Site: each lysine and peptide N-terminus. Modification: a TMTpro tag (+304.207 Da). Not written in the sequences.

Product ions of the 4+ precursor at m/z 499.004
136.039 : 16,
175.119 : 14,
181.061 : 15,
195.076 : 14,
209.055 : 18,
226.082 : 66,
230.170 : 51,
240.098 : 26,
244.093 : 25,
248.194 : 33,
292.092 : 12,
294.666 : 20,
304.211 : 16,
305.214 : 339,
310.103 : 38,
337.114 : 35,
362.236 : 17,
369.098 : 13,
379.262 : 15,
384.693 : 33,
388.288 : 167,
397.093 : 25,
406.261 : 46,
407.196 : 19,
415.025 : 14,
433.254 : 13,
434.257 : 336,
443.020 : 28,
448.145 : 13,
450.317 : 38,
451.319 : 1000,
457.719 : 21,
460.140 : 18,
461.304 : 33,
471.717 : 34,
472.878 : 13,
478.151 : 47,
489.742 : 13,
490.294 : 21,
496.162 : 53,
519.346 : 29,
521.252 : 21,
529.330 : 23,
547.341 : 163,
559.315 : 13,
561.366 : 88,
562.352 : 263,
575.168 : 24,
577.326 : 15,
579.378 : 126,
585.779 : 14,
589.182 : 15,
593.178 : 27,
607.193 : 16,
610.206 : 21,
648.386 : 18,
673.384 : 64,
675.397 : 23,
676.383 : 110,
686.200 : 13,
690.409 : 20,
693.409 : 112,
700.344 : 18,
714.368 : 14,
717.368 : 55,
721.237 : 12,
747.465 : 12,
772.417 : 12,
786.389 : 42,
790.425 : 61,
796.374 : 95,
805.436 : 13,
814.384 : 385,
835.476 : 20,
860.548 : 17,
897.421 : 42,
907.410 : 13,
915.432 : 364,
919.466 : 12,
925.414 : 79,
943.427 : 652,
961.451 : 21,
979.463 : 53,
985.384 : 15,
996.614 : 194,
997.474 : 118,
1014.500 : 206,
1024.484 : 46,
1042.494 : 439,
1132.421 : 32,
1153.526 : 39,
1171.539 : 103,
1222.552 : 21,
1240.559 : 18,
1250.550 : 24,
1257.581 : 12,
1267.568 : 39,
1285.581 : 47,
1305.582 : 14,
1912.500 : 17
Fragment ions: 451.319 [y1 +K]; 579.378 [y2 +Q]; 434.257 [b1 +E]; 547.341 [b2 +L]; 700.344 [b3 +E[Cation:Al]]; 814.384 [b4 +N]; 943.427 [b5 +E]; 1042.494 [b6 +V]; 1171.539 [b7 +E]; 1285.581 [b8 +N]; 561.366 [y2-H2O]; 562.352 [y2-NH3]; 690.409 [y3-H2O]; 805.436 [y4-NH3]; 529.330 [b2-H2O]; 796.374 [b4-H2O]; 925.414 [b5-H2O]; 1024.484 [b6-H2O]; 1153.526 [b7-H2O]; 1267.568 [b8-H2O]; 406.261 [a1]; 519.346 [a2]; 786.389 [a4]; 915.432 [a5]; 1014.500 [a6]; 1257.581 [a8]; 226.082 [int NE-H2O]; 244.093 [int NE]; 397.093 [int E[Cation:Al]NE]; 496.162 [int E[Cation:Al]NEV]; 305.214 [intact tag]
First choice: ELENEVENEQK with an aluminium ion in place of three protons (+23.958 Da); the site is not settled (0.90)

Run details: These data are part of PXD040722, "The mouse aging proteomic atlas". This one is from Mus musculus. Recorded for this sample: strain: C57BL/6J; genotype: wild type; mixed in run: ages 6, 15, 24 and 30 months. Digestion protease: trypsin. The experiment used Orbitrap Fusion Lumos as its mass spectrometer.